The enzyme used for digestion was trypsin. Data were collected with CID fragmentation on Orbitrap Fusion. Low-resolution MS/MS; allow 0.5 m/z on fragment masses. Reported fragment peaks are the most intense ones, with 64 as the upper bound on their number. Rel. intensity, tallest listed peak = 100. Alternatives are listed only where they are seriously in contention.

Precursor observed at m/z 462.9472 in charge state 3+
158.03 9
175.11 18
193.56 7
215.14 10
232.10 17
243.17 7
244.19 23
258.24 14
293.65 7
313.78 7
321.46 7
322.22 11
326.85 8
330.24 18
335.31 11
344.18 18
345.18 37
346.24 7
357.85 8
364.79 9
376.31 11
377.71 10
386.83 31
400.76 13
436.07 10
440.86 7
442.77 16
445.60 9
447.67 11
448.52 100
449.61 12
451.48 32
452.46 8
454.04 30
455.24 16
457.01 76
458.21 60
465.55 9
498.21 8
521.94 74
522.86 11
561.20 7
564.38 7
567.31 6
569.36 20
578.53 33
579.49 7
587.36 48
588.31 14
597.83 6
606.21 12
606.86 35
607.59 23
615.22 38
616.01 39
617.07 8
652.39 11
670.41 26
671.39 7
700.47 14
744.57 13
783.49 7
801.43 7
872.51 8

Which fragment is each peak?
175.11 y1 +R, 232.10 y2 +G, 345.18 y3 +L, 587.36 y5 +EL, 700.47 y6 +L, 801.43 y7 +T, 872.51 y8 +A, 193.56 b1²⁺ +[TMT6plex]-R, 258.24 b2²⁺ +E, 293.65 b3²⁺ +A, 344.18 b4²⁺ +T, 400.76 b5²⁺ +L, 465.55 b6²⁺ +E, 521.94 b7²⁺ +L, 578.53 b8²⁺ +L, 606.86 b9²⁺ +G, 158.03 y1-NH3, 215.14 y2-NH3, 498.21 b2-NH3, 597.83 b9-H2O²⁺, 457.01 prec-H2O³⁺, 588.31 y5 isotope

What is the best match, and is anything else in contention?
[TMT6plex]-REATLELLGR, 99%